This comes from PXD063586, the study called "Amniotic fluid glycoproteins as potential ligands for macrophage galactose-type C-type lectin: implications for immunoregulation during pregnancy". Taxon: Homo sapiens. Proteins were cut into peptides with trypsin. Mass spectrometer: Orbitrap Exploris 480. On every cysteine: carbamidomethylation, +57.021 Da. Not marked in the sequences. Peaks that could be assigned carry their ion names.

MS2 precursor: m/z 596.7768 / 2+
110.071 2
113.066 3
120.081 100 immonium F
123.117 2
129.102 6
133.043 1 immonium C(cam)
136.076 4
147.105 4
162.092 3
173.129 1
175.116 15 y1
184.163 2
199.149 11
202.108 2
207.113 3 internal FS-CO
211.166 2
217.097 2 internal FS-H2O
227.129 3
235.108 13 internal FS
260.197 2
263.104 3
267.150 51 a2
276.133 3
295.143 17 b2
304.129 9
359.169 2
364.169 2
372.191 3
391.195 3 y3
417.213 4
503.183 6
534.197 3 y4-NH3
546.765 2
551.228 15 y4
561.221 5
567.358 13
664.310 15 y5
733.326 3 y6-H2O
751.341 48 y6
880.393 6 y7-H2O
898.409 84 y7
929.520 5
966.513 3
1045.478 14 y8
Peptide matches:
* FFFSLCTDR (very strong)
Modified residues: only the fixed ones
Precursor error: +0.6 ppm
Intensity explained: 79%
Bonds covered: 7 of 8
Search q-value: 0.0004
Protein: Pappalysin-2 (PAPPA2, Q9BXP8)
Observed mass: 1191.539 Da
Order not shown by the fragments: T7-D8